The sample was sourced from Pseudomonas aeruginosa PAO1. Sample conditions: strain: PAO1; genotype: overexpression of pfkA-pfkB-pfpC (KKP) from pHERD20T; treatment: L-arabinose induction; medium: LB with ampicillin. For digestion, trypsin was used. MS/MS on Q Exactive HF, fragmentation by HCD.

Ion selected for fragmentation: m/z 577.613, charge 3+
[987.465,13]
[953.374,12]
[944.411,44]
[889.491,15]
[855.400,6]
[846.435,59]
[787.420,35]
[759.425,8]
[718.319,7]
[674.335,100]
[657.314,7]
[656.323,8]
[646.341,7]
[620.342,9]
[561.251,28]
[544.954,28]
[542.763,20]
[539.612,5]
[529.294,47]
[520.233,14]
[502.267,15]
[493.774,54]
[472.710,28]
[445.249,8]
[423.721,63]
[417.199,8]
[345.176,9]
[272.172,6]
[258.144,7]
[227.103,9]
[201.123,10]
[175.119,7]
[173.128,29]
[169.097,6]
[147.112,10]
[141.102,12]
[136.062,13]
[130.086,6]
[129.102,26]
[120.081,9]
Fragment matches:
674.335: b(6)+
423.721: y(7)-H3PO4++
846.435: y(7)-H3PO4+
944.411: y(7)+
787.420: b(7)+
472.710: y(7)++
561.251: b(5)+
544.954: parent-H3PO4+++
129.102: y(1)-H2O+
502.267: int. PEFK
147.112: y(1)+
345.176: b(3)+
120.081: immonium F
227.103: int. PE
620.342: y(5)-H3PO4+
759.425: a(7)+
417.199: int. SSEI
656.323: b(6)-H2O+
646.341: a(6)+
718.319: y(5)+
258.144: b(2)+
657.314: b(6)-NH3+
130.086: y(1)-NH3+
Potential peptides: {"KESSEIIPEFKS[Phospho]EK": "99%"}
Molecular formula: C73H120N17O29P
Calculated mass: 1729.8175 Da
Share of listed intensity explained: 66%
Bonds covered: 7 of 13
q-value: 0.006
From protein: Putative 2C-like protein phosphatase (PA4673.14, C6JW52)
Species: Pseudomonas aeruginosa
Residues the ladder does not order: K1-E2, S4-E5, P8-E9, F10-E13